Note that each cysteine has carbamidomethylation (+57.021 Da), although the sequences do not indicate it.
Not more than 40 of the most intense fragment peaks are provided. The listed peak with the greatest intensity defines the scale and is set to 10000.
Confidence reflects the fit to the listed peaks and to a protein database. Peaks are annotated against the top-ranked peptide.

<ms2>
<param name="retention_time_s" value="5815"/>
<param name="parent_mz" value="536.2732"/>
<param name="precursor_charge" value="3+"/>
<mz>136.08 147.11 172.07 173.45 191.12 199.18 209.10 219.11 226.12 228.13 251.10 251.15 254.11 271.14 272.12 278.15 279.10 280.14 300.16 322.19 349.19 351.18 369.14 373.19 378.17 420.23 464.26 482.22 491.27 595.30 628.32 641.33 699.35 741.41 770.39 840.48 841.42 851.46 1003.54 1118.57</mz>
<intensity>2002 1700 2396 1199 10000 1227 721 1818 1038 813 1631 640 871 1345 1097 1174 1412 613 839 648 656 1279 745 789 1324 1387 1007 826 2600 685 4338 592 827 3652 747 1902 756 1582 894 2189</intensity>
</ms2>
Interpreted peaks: 136.08 immonium Y, 147.11 y1, 172.07 int. NG, 191.12 a2, 209.10 int. HA, 219.11 b2, 251.10 int. DY-28, 251.15 int. IH, 271.14 int. NGV, 272.12 int. GVD, 278.15 y2, 279.10 int. DY, 280.14 int. HAA, 322.19 int. IHA, 349.19 y3, 351.18 int. HAAA, 378.17 int. VDY, 420.23 y4, 491.27 y5, 628.32 y6, 741.41 y7, 840.48 y8, 1003.54 y9, 1118.57 y10
Putative peptide: AFNGVDYVIHAAAMK
Assignment confidence: 0.99
Close rivals: none close
Modified residues: none
Chemical formula: C73H111N19O20S
Share of listed intensity explained: 77%
Backbone bonds with an ion: 11 of 14
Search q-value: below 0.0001
Protein: UDP-N-acetylglucosamine 4,6-dehydratase (pseB, D5RFG3)
Location: 78-92
Precursor neutral mass: 1605.798 Da
Order not shown by the fragments: A1-F2, N3-V5

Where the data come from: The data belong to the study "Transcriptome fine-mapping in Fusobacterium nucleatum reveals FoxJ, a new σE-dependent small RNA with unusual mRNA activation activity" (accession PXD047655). Taxonomy: Fusobacterium nucleatum subsp. nucleatum ATCC 23726. Sample details: strain: ATCC 23726; material: cells; genome: NZ_CP028109.1. Digestion: trypsin. Measured on Orbitrap Fusion (HCD).